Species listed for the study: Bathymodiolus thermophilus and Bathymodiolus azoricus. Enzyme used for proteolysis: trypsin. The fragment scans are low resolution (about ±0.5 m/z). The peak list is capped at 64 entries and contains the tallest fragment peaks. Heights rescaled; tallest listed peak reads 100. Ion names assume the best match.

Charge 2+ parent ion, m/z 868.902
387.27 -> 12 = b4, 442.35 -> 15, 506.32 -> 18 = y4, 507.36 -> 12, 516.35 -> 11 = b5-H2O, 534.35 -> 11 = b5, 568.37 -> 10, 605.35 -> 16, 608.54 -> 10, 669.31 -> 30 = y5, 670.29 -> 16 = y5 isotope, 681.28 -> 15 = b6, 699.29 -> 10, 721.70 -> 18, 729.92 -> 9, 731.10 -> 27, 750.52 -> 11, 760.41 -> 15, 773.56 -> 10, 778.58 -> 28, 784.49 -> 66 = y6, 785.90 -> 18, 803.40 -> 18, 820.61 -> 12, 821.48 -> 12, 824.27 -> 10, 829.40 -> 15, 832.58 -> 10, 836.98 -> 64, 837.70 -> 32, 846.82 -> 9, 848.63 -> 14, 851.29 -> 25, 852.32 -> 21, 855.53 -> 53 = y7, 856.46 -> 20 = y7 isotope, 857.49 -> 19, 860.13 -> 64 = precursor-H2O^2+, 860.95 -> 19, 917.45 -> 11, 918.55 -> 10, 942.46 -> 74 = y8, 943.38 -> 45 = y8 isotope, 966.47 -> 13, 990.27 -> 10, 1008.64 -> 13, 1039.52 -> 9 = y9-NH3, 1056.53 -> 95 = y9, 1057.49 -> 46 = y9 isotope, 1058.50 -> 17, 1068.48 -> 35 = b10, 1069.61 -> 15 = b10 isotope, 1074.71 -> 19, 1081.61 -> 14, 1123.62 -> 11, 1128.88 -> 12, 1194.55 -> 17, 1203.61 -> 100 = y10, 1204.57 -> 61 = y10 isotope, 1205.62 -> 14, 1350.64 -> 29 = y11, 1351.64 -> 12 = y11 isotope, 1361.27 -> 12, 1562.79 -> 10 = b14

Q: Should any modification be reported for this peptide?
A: Yes. Present: oxidation on M12.

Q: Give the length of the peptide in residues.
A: It contains 15 residues.

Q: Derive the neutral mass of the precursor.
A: That works out to 1735.789 Da: (m/z − 1.00728) × 2.

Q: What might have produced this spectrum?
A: LGESFFNSADYM[Oxidation]AIR
How sure: 99%